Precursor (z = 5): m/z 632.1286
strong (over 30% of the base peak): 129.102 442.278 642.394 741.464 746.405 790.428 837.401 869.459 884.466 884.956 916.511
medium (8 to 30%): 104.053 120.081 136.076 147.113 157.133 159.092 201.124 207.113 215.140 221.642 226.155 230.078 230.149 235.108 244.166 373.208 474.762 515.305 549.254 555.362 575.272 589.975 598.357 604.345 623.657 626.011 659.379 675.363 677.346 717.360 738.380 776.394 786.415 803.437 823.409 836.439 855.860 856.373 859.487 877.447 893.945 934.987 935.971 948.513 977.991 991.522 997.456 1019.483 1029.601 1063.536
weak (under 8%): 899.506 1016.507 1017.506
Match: TKIGDFNVDNAITPADFHTTVLGMPKPKE (probable, 90%)
PTMs: none
Share of listed intensity explained: 20%
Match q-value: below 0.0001
From protein: tRNA pseudouridine synthase B (truB, F0RDI4)
Protein positions: 208-236
Protein's organism: Cellulophaga lytica
Neutral mass: 3155.607 Da
Residues whose order the peaks leave open: T1-K2, I3-N7, V8-A11, P14-V21, G23-M24, P25-K26, P27-E29
Peak identities:
Imm-M	104.053
Imm-F	120.081
b2	230.149
y3	373.208
y16(3+)	589.975
y5	598.357
y17(3+)	623.657
b7	776.394
y7	786.415
y16(2+)	884.466
y8	899.506
y17(2+)	934.987
y18(2+)	991.522
Probable second peptide in the scan: IKFGSAWPGENKDNEIVSIPGLR, charge 4, m/z 632.59; its peaks: y4 442.278, y5 555.362, b6 604.345, y6 642.394, y7 741.464, b7 790.428

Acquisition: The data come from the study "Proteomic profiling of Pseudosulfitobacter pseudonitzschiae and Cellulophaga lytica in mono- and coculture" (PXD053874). Organisms in this study: Cellulophaga lytica and Pseudosulfitobacter pseudonitzschiae. Digestion of the proteins employed trypsin. Fragmentation by HCD; spectra measured on Orbitrap Exploris 480.